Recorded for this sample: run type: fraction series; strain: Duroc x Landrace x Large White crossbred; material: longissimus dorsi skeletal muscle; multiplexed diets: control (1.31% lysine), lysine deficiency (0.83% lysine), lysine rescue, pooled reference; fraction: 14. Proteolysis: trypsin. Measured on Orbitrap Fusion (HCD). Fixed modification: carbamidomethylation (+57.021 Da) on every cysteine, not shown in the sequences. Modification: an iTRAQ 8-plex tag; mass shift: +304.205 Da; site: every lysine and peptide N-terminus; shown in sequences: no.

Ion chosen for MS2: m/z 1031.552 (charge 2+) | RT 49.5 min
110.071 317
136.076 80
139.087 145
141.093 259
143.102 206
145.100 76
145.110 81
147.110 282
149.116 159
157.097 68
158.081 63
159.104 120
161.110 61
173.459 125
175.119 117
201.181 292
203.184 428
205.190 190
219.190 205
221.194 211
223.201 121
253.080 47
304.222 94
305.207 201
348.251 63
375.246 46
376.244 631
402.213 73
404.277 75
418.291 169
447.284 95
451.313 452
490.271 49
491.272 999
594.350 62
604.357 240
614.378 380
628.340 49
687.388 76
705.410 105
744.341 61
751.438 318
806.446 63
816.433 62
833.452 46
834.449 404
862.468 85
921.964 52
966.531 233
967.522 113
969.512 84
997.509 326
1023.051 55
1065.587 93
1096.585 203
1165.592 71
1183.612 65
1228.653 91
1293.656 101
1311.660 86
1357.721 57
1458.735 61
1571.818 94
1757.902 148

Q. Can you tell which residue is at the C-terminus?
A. K (lysine).

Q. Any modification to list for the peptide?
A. None to report.

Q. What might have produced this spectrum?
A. ADLTEYVSQHYK 0.99

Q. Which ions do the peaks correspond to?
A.
451.31,y1
614.38,y2
751.44,y3
966.53,y5
1065.59,y6
1228.65,y7
1357.72,y8
1458.74,y9
1571.82,y10
376.24,b1
491.27,b2
604.36,b3
705.41,b4
834.45,b5
997.51,b6
1096.59,b7
1183.61,b8
1311.66,b9
862.47,y4-NH3
687.39,b4-H2O
816.43,b5-H2O
1165.59,b8-H2O
1293.66,b9-H2O
348.25,a1
806.45,a5
969.51,a6
1023.05,precursor-NH3^2
110.07,imm. H
136.08,imm. Y